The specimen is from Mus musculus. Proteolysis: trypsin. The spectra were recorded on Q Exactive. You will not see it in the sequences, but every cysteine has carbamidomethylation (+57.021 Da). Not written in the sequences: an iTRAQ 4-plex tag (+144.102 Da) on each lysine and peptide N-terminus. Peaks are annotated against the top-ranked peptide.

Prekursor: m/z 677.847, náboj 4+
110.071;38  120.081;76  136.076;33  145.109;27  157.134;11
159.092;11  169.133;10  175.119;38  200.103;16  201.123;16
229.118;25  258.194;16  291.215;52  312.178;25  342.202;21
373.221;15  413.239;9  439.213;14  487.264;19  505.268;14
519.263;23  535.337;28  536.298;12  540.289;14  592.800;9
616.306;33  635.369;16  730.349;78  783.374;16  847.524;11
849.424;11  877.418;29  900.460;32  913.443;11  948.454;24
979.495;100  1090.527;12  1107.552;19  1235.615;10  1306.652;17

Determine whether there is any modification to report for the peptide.
No modification to report.

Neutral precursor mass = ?
It comes to 2707.359 Da, via (m/z − 1.00728) × 4.

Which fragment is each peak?
- 175.12: y1
- 312.18: y2
- 540.29: y4
- 783.37: y6
- 979.50: y8
- 1107.55: y9
- 1235.62: y10
- 1306.65: y11
- 373.22: b2
- 487.26: b3
- 616.31: b4
- 730.35: b5
- 877.42: b6
- 948.45: b7
- 1090.53: y9-NH3
- 849.42: a6
- 200.10: AQ internal
- 201.12: ID-CO internal
- 229.12: ID internal
- 342.20: IDL internal
- 413.24: AIDL internal
- 110.07: H immonium
- 120.08: F immonium
- 145.11: whole tag

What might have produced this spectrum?
EVNENFAIDLIAQQPVNEVEHR [firm]

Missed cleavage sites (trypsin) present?
No missed cleavages.

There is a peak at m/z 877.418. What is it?
m/z 877.418, ion b6, the first 6 residues (EVNENF), charge 1+.

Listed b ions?
b2, b3, b4, b5, b6 and b7.